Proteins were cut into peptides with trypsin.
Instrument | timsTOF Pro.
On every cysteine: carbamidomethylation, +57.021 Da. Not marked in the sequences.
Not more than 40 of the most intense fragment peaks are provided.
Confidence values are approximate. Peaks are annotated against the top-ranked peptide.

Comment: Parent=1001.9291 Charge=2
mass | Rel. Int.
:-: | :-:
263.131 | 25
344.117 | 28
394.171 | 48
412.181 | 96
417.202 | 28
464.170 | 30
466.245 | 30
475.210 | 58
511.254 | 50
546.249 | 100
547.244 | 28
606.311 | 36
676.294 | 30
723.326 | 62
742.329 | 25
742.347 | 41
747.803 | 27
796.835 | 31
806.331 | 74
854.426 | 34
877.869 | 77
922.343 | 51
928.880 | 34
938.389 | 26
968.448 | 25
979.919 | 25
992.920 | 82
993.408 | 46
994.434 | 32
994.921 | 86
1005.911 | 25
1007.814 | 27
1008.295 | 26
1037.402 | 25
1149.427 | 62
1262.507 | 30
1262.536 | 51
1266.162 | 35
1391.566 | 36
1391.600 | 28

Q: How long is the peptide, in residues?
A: It has 16 residues.

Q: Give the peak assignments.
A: 344.117 int(NND), 394.171 b(3)-H2O, 412.181 b(3), 511.254 b(4), 546.249 y(4), 723.326 b(6)-H2O, 806.331 y(6), 854.426 b(7), 877.869 y(14)++, 928.880 b(15)++, 968.448 b(8), 992.920 prec-H2O++, 993.408 prec-NH3++, 1149.427 y(9), 1262.536 y(10), 1391.566 y(11)

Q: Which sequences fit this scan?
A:
- FTYVTELNNDMEMMHK [0.99]

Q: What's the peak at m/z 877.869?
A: The signal at m/z 877.869 corresponds to y(14)++, namely the last 14 residues (YVTELNNDMEMMHK), charge 2+.

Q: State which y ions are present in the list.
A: y4, y6, y9, y10, y11 and y14.

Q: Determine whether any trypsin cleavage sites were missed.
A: None present.

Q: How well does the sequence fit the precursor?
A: The mass error is -9.9 ppm, as the calculated m/z is 1001.9390.